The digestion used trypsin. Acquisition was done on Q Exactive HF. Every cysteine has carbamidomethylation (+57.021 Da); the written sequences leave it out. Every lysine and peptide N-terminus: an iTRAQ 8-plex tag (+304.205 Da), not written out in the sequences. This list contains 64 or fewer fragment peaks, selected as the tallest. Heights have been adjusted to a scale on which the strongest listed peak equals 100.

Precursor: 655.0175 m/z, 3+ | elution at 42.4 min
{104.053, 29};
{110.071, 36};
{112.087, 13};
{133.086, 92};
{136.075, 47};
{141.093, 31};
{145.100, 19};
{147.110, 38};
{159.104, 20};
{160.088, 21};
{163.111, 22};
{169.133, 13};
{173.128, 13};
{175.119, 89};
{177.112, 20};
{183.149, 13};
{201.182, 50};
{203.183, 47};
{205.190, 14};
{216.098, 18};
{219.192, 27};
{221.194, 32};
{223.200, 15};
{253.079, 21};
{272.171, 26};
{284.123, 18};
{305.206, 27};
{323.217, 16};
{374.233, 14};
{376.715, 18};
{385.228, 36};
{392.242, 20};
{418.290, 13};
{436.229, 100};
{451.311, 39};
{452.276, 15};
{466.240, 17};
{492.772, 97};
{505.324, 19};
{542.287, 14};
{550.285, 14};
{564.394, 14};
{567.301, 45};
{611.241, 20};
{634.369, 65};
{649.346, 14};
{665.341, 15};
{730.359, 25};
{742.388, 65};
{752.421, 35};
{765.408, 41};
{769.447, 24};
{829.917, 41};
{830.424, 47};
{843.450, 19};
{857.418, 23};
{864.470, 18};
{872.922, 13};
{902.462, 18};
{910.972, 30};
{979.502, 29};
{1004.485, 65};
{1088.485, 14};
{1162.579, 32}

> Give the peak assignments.
492.772 -> y8²⁺, 175.119 -> y1, 634.369 -> b3, 765.408 -> b4, 385.228 -> y6²⁺, 752.421 -> y6-NH3, 104.053 -> Imm-M, 979.502 -> b6, 272.171 -> y2, 769.447 -> y6, 392.242 -> b1, 505.324 -> b2, 864.470 -> b5, 376.715 -> y6-NH3²⁺, 665.341 -> y11²⁺, 542.287 -> y4-NH3, 649.346 -> prec-NH3³⁺, 550.285 -> y9²⁺, 112.087 -> Imm-R-NH3

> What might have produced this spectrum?
SLEMVDTNPLMRPR
Probability: 99%

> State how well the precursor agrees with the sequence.
Computed m/z 655.0184, giving -1.4 ppm error.

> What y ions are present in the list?
y1, y2, y6, y8, y9 and y11.